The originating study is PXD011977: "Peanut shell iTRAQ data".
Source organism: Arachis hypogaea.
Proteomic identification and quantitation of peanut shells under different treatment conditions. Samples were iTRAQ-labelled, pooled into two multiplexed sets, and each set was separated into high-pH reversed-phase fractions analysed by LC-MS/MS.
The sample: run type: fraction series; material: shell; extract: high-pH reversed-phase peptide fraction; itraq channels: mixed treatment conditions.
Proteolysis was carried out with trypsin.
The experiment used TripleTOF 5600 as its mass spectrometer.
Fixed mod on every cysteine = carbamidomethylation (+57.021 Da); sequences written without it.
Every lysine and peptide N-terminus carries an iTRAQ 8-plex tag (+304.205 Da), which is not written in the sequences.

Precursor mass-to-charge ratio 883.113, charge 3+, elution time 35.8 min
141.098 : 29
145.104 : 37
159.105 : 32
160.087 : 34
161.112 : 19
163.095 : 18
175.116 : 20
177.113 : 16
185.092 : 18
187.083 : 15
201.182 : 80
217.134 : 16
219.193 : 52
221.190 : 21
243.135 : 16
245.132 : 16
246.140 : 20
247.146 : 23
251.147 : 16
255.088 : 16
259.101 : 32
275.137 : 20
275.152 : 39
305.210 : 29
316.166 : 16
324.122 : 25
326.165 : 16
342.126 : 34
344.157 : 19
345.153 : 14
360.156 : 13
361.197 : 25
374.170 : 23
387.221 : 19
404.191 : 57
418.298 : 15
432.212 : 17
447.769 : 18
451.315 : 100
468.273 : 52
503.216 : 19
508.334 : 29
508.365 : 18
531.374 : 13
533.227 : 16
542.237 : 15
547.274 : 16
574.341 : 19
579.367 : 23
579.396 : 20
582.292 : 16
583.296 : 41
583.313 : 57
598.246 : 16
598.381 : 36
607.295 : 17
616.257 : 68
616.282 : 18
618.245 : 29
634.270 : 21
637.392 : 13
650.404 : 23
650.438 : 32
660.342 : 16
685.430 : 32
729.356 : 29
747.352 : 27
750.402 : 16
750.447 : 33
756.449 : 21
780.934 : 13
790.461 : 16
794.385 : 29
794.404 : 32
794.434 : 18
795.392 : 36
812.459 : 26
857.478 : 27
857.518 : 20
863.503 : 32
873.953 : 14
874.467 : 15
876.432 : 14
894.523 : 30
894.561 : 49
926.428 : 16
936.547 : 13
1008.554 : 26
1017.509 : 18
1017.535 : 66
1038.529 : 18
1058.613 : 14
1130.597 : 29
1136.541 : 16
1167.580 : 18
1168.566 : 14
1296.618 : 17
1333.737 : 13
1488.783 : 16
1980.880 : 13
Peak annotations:
y1 451.315
y2 508.334
y3 579.367
y4 650.404
y6 894.523
y6(2+) 447.769
y7 1008.554
b1 468.273
b2 583.296
b4 794.404
b6 1038.529
b7 1167.580
b8 1296.618
b14-NH3 1980.880
whole tag 305.210
Hits:
  YDPNPFEEDEVNPFAAGK	firm, 99%
Modifications: only the fixed ones | Bond coverage: 12 of 17 | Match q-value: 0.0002 | Protein: Secretory carrier-associated membrane protein (Ahy_B03g066912, A0A445A574) | Protein positions: 4-21 | Taxon: Arachis hypogaea | Precursor neutral mass: 2646.317 Da | Order not shown by the fragments: P3-N4, P5-F6, D9-V11, P13-F14